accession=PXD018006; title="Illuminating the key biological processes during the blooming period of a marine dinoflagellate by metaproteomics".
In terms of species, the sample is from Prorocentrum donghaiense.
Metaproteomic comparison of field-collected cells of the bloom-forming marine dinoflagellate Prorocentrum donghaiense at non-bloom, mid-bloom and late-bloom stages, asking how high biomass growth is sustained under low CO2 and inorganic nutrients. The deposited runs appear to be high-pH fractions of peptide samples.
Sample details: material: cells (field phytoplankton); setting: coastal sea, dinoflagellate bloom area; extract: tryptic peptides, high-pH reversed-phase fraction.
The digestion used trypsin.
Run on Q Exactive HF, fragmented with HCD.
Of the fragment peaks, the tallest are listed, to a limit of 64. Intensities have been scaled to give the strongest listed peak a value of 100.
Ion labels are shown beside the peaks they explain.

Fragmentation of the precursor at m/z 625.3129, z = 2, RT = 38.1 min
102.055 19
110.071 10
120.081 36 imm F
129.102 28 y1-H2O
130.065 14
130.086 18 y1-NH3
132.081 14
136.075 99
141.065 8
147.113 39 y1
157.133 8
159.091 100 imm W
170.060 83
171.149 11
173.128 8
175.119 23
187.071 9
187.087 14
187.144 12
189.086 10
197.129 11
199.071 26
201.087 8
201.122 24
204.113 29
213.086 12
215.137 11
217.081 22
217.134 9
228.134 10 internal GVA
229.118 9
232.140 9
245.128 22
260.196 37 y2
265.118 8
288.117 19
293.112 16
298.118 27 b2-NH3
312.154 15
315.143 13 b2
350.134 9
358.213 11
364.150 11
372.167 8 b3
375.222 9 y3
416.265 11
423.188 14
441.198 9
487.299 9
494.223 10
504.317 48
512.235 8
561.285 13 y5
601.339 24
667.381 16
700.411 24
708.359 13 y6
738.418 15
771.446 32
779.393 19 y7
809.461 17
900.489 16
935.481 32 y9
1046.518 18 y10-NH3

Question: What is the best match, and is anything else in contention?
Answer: WQGVAFADDLK
Chance of being right: 99%

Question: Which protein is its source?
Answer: Ubiquitin-like domain-containing protein (PCOR1329_LOCUS11621, A0ABN9QIR4, Prorocentrum cordatum), residues 56 to 66.

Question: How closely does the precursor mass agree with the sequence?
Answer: Compared with the calculated m/z (625.3142), the error amounts to -2.1 ppm.

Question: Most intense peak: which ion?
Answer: The m/z 159.091 peak is imm W, meaning the immonium ion of tryptophan.